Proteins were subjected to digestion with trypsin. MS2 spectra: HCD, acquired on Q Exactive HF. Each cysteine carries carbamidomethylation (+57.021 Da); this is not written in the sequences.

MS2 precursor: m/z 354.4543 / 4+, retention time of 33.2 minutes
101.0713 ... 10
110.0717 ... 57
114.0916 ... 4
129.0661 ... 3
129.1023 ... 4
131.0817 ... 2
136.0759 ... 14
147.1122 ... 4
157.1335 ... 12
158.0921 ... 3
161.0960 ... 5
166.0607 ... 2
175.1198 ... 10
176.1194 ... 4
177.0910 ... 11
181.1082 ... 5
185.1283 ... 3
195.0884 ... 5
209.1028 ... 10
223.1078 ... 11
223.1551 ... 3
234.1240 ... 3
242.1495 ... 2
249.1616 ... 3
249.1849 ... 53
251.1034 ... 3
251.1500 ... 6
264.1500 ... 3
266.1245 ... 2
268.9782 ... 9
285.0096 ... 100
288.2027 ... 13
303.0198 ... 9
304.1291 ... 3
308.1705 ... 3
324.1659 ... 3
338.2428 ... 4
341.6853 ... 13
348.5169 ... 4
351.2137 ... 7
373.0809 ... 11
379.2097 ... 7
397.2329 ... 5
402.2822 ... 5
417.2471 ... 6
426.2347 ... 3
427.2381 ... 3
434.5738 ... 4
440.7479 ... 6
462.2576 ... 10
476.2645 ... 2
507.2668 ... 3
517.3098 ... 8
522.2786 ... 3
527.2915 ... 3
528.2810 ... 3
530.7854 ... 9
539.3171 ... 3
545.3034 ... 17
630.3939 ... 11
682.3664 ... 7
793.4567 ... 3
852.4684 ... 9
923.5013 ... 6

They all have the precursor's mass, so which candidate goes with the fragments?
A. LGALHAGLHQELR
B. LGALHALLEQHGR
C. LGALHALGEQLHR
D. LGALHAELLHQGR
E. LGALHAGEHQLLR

Result: A, LGALHAGLHQELR.

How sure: secure
Peak identities:
imm(Q)	101.0713
imm(H)	110.0717
y1-NH3	158.0921
y1	175.1198
b3	242.1495
y4-H2O²⁺	264.1500
HAG internal	266.1245
y2	288.2027
GLH internal	308.1705
y5²⁺	341.6853
LHQ internal	379.2097
y3	417.2471
y12³⁺	434.5738
y8²⁺	462.2576
y4-H2O	527.2915
y4-NH3	528.2810
y9²⁺	530.7854
y4	545.3034
y5	682.3664
y7	852.4684
y8	923.5013